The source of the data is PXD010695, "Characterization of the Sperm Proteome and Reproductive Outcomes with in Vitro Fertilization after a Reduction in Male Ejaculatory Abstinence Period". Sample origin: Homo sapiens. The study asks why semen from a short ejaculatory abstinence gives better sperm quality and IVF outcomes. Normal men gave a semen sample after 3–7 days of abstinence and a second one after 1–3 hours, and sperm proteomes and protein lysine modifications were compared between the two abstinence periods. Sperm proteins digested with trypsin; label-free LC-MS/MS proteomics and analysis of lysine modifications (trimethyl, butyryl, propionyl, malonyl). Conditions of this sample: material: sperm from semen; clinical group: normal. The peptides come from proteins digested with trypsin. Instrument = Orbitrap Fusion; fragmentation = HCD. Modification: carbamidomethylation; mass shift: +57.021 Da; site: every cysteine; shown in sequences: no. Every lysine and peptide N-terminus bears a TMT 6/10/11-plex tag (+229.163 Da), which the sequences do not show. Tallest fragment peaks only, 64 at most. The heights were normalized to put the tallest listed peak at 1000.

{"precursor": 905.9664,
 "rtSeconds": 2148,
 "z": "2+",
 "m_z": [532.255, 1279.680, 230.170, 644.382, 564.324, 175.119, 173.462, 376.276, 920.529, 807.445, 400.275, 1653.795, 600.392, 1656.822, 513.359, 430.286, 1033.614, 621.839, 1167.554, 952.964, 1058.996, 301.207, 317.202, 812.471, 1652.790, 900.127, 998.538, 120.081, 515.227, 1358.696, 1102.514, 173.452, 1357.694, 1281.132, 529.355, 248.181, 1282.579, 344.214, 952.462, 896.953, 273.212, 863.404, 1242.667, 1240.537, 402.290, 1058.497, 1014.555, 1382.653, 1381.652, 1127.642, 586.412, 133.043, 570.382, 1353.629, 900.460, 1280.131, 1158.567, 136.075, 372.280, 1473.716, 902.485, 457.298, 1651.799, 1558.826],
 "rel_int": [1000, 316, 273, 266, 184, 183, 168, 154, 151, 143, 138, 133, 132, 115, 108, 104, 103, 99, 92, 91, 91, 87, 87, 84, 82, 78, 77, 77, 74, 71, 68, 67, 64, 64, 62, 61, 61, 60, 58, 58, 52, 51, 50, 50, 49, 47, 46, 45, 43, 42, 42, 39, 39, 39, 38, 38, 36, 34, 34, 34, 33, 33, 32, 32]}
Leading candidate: SIVDYILMDPMER (prob. 99%)
Modifications: only the fixed ones
Elemental formula: C77[13C]4H132N17[15N]O24S2
Mass error: -1.4 ppm
Bond coverage: 9 of 12
Taxon: Homo sapiens
Neutral mass: 1809.918 Da
Order taken from the database: M8-D9, P10-E12
Fragment ions:
532.26 → y4
1279.68 → b9
230.17 → tag ion
644.38 → b4
175.12 → y1
920.53 → b6
807.45 → b5
430.29 → b2
1033.61 → b7
1167.55 → y9
317.20 → b1
515.23 → y4-NH3
529.36 → b3
1282.58 → y10
402.29 → a2
1382.65 → y11 M+1
1381.65 → y11
136.08 → immonium Y